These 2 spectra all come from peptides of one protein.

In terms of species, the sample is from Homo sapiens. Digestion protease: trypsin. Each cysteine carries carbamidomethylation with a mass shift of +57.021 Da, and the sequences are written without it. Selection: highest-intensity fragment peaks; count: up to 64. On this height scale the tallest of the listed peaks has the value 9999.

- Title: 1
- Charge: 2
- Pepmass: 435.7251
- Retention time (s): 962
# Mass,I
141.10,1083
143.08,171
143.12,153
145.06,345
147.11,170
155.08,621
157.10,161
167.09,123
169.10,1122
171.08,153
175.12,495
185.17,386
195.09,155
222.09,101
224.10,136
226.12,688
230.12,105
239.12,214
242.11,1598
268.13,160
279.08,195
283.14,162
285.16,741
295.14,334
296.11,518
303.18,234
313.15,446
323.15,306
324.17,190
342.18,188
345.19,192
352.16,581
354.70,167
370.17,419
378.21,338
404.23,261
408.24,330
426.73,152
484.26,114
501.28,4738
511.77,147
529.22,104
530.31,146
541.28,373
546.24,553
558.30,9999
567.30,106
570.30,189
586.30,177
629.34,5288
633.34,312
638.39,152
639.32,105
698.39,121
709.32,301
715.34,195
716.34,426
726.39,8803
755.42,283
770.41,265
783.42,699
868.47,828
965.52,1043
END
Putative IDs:
1. SGPAGPTGAR | 0.99
Fragment annotation:
558.30 → y6
726.39 → y8
629.34 → y7
501.28 → y5
242.11 → b3
169.10 → int(PA)
141.10 → int(PA-CO)
285.16 → a4
783.42 → y9
226.12 → int(GPA)
155.08 → int(GP)
352.16 → b5-H2O
175.12 → y1
313.15 → b4
370.17 → b5
541.28 → y6-NH3
145.06 → b2
295.14 → b4-H2O
404.23 → y4
303.18 → y3
342.18 → a5
354.70 → y8-H2O^2
283.14 → int(GPAG)
426.73 → precursor-H2O^2
224.10 → b3-H2O
484.26 → y5-NH3
230.12 → int(TGA)

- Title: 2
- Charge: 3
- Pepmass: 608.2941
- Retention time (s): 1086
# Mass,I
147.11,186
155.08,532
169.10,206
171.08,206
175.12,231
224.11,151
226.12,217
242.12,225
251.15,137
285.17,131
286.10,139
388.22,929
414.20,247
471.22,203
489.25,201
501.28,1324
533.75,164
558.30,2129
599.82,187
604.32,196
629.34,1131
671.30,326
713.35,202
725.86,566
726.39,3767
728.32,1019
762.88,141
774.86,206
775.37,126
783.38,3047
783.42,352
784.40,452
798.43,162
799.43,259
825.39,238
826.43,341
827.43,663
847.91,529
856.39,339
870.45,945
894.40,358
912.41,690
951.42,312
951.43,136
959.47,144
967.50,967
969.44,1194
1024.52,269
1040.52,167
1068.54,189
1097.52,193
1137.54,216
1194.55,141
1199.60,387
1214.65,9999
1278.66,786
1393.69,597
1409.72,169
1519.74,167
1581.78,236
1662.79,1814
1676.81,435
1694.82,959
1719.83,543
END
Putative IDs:
1. GAPGDKGESGPSGPAGPTGAR | 0.99
Fragment annotation:
726.39 → y8
558.30 → y6
501.28 → y5
629.34 → y7
967.50 → y11
1694.82 → y19
870.45 → y10
847.91 → y19^2
1676.81 → y19-H2O
783.42 → y9
856.39 → b10
1024.52 → y12
175.12 → y1
242.12 → int(SGP)
226.12 → b3
713.35 → y16^2
224.11 → int(SGP-H2O)
1194.55 → b14
251.15 → y5^2
285.17 → y3-H2O

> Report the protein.
Collagen alpha-1(I) chain (COL1A1, P02452).

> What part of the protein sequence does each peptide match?
GAPGDKGESGPSGPAGPTGAR (776-796), SGPAGPTGAR (787-796).

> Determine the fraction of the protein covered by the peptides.
Sequence coverage is 1% (21 of 1464 residues).